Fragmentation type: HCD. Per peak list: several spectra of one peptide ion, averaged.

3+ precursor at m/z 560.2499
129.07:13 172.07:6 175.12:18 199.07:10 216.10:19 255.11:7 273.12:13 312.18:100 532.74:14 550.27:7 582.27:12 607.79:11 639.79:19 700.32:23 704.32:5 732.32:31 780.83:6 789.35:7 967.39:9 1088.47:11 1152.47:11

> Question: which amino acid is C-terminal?
Arginine, symbol R.

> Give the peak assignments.
y1 +R 175.12; y2 +H 312.18; y8++ 532.74; y9++ +V 582.27; y10++ +D 639.79; y12++ +GQ 732.32; y13++ +N 789.35; b2 +TN 216.10; b3 +G 273.12; y9-CH4SO++ 550.27; y10-CH4SO++ 607.79; y12-CH4SO++ 700.32; y13-NH3++ 780.83; b2-NH3 199.07; b3-H2O 255.11; int(NG) 172.07

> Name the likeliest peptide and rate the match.
TNGQDVNM(ox)RGYDHR, almost certain, 99%

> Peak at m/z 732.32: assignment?
The peak at m/z 732.32 is y12++: the last 12 residues (GQDVNMRGYDHR), charge 2+.

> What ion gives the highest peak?
m/z 312.18 is due to y2, that is, the last 2 residues (HR), charge 1+.

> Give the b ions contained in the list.
b2 and b3.